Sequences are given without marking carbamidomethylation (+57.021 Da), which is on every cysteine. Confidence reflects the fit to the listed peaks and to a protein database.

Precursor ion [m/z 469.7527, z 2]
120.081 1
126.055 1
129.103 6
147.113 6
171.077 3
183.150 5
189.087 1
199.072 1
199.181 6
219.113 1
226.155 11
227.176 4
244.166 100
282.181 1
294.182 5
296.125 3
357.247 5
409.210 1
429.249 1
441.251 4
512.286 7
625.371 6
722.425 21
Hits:
1. ESPLAFFK: 99%
Chemical formula: C46H67N9O12; Theoretical neutral mass: 937.4909 Da; Cleavages seen: 6 of 7; Protein: Mitochondrial dicarboxylate carrier (LOC113492156, A0A7E5VAI9); Organism: Trichoplusia ni; Observed mass: 937.491 Da; Residues the ladder does not order: E1-S2
Marked peaks:
mz,ion
120.081,imm. F
129.103,y1-H2O
147.113,y1
189.087,a2
199.072,b2-H2O
282.181,PLA internal
294.182,y2
296.125,b3-H2O
409.210,b4-H2O
429.249,PLAF internal
441.251,y3
512.286,y4
625.371,y5
722.425,y6

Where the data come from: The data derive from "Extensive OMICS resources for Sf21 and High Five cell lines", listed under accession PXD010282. Organisms in this study: Spodoptera frugiperda and Trichoplusia ni. Sample conditions: strain: High Five; material: cells; extract: tryptic peptides, high pH reversed-phase prefractionated; method: MaxQuant Andromeda peak list, HCD FTMS. The proteins were cleaved with trypsin. Fragment peaks have been charge-reduced to 1+ wherever their charge could be determined.